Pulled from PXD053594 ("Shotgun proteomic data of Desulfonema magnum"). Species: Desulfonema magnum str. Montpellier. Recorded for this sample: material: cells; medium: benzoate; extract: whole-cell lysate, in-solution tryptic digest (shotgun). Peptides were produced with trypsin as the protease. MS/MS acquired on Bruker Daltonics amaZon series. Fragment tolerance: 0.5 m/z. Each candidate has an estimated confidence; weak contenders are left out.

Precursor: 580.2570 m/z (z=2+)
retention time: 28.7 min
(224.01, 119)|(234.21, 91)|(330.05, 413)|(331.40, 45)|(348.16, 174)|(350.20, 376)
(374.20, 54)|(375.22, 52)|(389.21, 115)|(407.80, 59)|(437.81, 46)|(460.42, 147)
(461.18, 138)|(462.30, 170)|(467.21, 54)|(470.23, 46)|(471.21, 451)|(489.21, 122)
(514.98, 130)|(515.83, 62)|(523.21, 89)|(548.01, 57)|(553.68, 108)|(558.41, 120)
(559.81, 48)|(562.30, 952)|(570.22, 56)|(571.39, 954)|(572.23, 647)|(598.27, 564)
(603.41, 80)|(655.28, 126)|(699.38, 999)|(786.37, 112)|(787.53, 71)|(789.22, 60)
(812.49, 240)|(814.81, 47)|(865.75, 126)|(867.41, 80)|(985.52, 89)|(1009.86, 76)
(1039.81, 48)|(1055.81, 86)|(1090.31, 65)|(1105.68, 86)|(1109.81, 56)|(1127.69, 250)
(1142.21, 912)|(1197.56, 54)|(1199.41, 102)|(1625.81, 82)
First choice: MSEIHGMAQR - 99%
Modifications: none | Formula: C46H78N16O15S2 | Precursor error: -24.1 ppm | Taxon: Desulfonema magnum | Order taken from the database: A8-Q9
What each peak is: b3-H2O (330.05), b3 (348.16), y6²⁺ (350.20), y3 (374.20), y8-H2O²⁺ (462.30), y8²⁺ (471.21), y9²⁺ (514.98), y5 (562.30), a5 (570.22), precursor-H2O²⁺ (571.39), b5 (598.27), b6 (655.28), y6 (699.38), b7 (786.37), b7 13C (787.53), y7 (812.49), b9 (985.52)